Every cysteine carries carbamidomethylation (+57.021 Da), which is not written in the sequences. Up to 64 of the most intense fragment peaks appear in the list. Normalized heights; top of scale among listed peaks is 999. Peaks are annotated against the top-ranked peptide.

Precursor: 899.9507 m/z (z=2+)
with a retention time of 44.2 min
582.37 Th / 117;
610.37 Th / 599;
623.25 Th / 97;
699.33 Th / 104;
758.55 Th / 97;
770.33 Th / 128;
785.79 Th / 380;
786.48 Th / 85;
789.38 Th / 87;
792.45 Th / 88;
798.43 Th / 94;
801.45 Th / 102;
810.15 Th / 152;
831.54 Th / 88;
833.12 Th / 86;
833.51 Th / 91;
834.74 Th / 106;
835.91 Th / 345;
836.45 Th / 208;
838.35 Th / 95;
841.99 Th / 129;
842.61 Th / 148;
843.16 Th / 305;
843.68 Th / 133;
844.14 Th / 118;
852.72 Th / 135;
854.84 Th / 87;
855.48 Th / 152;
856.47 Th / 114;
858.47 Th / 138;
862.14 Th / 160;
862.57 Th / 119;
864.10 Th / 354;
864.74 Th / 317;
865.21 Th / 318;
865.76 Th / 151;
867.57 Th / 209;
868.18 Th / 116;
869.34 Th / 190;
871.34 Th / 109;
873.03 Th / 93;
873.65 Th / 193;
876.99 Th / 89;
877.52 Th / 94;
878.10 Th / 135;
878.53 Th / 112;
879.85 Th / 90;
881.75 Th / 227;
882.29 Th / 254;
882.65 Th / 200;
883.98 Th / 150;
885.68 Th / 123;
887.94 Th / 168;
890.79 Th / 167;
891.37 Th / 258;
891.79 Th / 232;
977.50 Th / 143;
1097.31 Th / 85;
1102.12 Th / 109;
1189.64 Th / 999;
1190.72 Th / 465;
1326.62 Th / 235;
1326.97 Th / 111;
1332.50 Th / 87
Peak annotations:
m/z 582.37: a5
m/z 610.37: b5
m/z 835.91: y14^2+
m/z 878.53: y7
m/z 977.50: y8
m/z 1189.64: y10
m/z 1190.72: y10 isotope
m/z 1326.62: y11
Best candidate: KMNVHPDVNFEELAR
Probability correct: 0.90
Modified residues: none
Formula: C78H123N23O24S
Mass error: +2.0 ppm
Bonds covered: 5 of 14
Precursor neutral mass: 1797.887 Da

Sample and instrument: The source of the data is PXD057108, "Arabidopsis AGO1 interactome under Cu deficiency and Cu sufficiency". Origin (species): Arabidopsis thaliana. Conditions of this sample: strain: Col-0; material: seedlings; time: 12 days growth; extract: Strep-Tactin affinity purification of TST-AGO1 complexes. Digestion: trypsin. The peptide ions were fragmented by CID; the mass spectrometer was Orbitrap Fusion. The fragment scans are low resolution (about ±0.5 m/z).